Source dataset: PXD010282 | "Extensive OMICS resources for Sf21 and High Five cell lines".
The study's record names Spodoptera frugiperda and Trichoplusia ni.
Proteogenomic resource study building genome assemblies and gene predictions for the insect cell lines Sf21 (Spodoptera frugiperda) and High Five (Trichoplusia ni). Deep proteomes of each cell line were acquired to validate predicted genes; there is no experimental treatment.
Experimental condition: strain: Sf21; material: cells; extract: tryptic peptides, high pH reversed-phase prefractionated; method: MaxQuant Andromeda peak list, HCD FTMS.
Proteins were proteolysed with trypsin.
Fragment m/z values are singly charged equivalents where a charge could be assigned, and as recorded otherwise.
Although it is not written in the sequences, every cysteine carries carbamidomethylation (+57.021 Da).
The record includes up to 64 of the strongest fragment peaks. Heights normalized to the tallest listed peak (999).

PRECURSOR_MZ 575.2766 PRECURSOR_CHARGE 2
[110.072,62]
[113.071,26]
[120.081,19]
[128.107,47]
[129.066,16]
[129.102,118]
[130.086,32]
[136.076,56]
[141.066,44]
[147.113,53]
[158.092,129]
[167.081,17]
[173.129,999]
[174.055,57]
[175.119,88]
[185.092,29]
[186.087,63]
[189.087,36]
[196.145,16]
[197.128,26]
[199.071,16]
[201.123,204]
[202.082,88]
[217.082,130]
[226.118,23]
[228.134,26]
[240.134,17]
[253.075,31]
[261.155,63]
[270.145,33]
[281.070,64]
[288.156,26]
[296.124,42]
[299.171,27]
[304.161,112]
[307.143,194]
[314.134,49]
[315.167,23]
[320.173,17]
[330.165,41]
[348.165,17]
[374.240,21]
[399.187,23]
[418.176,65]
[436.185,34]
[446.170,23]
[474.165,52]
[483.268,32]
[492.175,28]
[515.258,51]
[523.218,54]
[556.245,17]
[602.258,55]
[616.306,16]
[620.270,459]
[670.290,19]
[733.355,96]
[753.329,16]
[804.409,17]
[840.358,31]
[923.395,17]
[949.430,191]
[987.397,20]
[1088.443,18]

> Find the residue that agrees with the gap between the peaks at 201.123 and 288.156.
Delta = 87.033; match: serine (S) (residue mass 87.032).

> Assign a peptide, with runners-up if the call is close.
TVSELPSECK
Confidence: 0.99
Could also be: none found

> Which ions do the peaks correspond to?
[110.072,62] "none"
[113.071,26] "none"
[120.081,19] "none"
[128.107,47] "none"
[129.066,16] "none"
[129.102,118] "y1-H2O"
[130.086,32] "y1-NH3"
[136.076,56] "none"
[141.066,44] "none"
[147.113,53] "y1"
[158.092,129] "none"
[167.081,17] "int. PS-H2O"
[173.129,999] "a2"
[174.055,57] "none"
[175.119,88] "none"
[185.092,29] "int. PS"
[186.087,63] "none"
[189.087,36] "int. SE-CO"
[196.145,16] "none"
[197.128,26] "none"
[199.071,16] "int. SE-H2O"
[201.123,204] "b2"
[202.082,88] "none"
[217.082,130] "int. SE"
[226.118,23] "none"
[228.134,26] "none"
[240.134,17] "none"
[253.075,31] "none"
[261.155,63] "none"
[270.145,33] "b3-H2O"
[281.070,64] "none"
[288.156,26] "b3"
[296.124,42] "int. PSE-H2O"
[299.171,27] "none"
[304.161,112] "none"
[307.143,194] "y2"
[314.134,49] "int. PSE"
[315.167,23] "none"
[320.173,17] "none"
[330.165,41] "int. SEL"
[348.165,17] "none"
[374.240,21] "none"
[399.187,23] "b4-H2O"
[418.176,65] "y3-H2O"
[436.185,34] "y3"
[446.170,23] "none"
[474.165,52] "int. PSEC"
[483.268,32] "none"
[492.175,28] "none"
[515.258,51] "none"
[523.218,54] "y4"
[556.245,17] "none"
[602.258,55] "y5-H2O"
[616.306,16] "none"
[620.270,459] "y5"
[670.290,19] "none"
[733.355,96] "y6"
[753.329,16] "none"
[804.409,17] "none"
[840.358,31] "none"
[923.395,17] "none"
[949.430,191] "y8"
[987.397,20] "none"
[1088.443,18] "none"

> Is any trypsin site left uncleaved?
None.

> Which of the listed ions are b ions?
b2 and b3.